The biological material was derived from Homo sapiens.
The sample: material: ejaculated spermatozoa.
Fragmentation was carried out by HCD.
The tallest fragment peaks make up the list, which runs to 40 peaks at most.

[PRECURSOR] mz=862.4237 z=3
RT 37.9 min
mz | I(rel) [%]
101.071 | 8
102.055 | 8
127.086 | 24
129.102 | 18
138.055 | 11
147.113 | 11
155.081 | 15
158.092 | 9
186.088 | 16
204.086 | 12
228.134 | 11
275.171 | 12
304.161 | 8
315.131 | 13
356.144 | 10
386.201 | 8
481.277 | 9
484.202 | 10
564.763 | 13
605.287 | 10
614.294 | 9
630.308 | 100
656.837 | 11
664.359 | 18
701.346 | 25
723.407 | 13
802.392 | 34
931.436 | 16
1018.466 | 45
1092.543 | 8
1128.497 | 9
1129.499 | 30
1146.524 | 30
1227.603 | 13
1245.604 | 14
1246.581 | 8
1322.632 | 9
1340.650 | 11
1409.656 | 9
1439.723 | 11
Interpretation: GPPTKLESSQDSLVQSETAPEEQK 0.99
Modified residues: none; Calculated monoisotopic mass: 2584.2504 Da; Bonds covered: 13 of 23; Protein match: Leucine-rich repeat-containing protein 37B (LRRC37B, Q96QE4); Species: Homo sapiens; Measured neutral mass: 2584.249 Da; Order not fixed by the main ion series: G1-P2, P3-K5, L6-E7, S8-S12, P20-E22
Peak labels:
m/z 147.113: y1
m/z 275.171: y2
m/z 630.308: y5
m/z 701.346: y6
m/z 802.392: y7
m/z 931.436: y8
m/z 1018.466: y9
m/z 1146.524: y10
m/z 1245.604: y11
m/z 155.081: b2
m/z 481.277: b5
m/z 723.407: b7
m/z 614.294: b12++
m/z 1439.723: b14
m/z 129.102: y1-H2O
m/z 386.201: y3-H2O
m/z 1129.499: y10-NH3
m/z 564.763: y10-H2O++
m/z 605.287: b12-H2O++
m/z 127.086: a2
m/z 228.134: internal VQ
m/z 356.144: internal PEE
m/z 484.202: internal PEEQ
m/z 101.071: immonium Q
m/z 102.055: immonium E